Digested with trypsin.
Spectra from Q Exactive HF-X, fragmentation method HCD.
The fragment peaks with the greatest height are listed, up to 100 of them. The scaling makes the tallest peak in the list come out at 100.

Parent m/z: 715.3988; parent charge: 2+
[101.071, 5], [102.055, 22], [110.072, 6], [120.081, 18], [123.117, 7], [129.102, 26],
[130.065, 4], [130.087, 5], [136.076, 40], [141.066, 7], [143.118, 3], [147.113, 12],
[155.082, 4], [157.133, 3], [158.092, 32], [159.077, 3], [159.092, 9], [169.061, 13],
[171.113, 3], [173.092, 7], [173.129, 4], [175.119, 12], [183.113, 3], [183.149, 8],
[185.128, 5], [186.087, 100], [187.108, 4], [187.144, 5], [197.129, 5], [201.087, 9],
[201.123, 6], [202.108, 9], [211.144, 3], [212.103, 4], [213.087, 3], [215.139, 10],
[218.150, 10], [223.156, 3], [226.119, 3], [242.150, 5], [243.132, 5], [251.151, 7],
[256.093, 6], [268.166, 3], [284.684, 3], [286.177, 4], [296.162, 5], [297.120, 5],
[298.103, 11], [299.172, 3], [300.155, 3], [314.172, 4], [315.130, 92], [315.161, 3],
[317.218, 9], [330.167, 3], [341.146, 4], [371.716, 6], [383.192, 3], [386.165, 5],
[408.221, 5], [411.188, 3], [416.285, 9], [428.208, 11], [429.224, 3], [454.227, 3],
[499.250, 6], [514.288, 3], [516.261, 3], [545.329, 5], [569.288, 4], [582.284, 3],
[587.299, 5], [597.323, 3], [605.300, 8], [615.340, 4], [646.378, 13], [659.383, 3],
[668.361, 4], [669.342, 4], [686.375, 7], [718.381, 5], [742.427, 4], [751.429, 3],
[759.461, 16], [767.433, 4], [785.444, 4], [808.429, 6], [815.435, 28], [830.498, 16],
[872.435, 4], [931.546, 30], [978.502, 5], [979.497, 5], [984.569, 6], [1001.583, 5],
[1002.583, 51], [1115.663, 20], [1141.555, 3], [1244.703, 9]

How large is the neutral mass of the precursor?
A neutral mass of 1428.783 Da follows from (m/z − 1.00728) × 2.

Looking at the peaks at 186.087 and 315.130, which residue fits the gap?
The peaks are 129.043 apart, matching glutamate (E) with residue mass 129.043.

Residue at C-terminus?
K, that is, lysine.

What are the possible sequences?
NAEIATALTEVVAK
Probability correct: 0.99

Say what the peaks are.
186.087,b2+
315.130,b3+
1002.583,y10+
158.092,a2+
931.546,y9+
129.102,y1-H2O+
102.055,imm(E)
1115.663,y11+
830.498,y8+
759.461,y7+
646.378,y6+
169.061,b2-NH3+
147.113,y1+
298.103,b3-NH3+
215.139,internal-LT
218.150,y2+
416.285,y4+
317.218,y3+
1244.703,y12+
201.087,internal-AE
173.092,internal-AT
499.250,b5+
201.123,y2-NH3+
984.569,y10-H2O+
297.120,b3-H2O+
545.329,y5+
197.129,internal-LT-H2O
185.128,internal-IA
130.087,y1-NH3+
187.144,internal-LT-CO
296.162,internal-AEI-H2O
243.132,internal-EI
314.172,internal-AEI
155.082,internal-AT-H2O
286.177,internal-IAT
143.118,internal-VA-CO
171.113,internal-VA
157.133,internal-IA-CO
330.167,internal-TEV
411.188,b4-NH3+
582.284,b6-H2O+
268.166,internal-IAT-H2O

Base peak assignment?
Peak m/z 186.087 -> b2+: the first 2 residues (NA), charge 1+.

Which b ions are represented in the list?
b2, b3 and b5.

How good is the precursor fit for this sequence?
Theory gives m/z 715.3985; the error is then +0.4 ppm.